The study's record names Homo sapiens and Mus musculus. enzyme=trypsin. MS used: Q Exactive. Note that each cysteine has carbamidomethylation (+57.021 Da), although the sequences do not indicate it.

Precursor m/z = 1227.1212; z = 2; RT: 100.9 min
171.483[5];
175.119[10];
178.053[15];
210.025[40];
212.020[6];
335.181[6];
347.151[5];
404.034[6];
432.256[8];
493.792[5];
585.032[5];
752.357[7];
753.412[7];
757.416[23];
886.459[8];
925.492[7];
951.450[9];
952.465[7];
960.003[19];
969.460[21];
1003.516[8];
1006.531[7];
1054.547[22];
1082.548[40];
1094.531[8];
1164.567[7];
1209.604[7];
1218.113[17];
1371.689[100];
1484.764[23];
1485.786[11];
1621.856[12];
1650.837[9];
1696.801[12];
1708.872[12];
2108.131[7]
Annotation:
- 175.119: y1 +R
- 432.256: y3 +KE
- 757.416: y6 +PVE
- 886.459: y7 +E
- 1371.689: y12
- 1484.764: y13 +L
- 1621.856: y14 +H
- 1708.872: y15 +S
- 960.003: y17++ +PI
- 1003.516: y18++ +S
- 347.151: b4
- 969.460: b10
- 1082.548: b11 +L
- 1696.801: b17
- 951.450: b10-H2O
- 1054.547: a11
- 1218.113: p-H2O++
Candidate sequences:
* TSSATSPISHLPGSLMEPVEKER [0.99]
Chemical formula: C104H173N29O37S | Calculated mass: 2452.2268 Da | Cleavages seen: 11 of 22 | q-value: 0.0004 | Protein match: FAST kinase domain-containing protein 4 (TBRG4, Q969Z0) | Specificity: one end was not made by the enzyme | Order taken from the database: T1-A4, P7-I8, P12-M16, P18-E20, K21-E22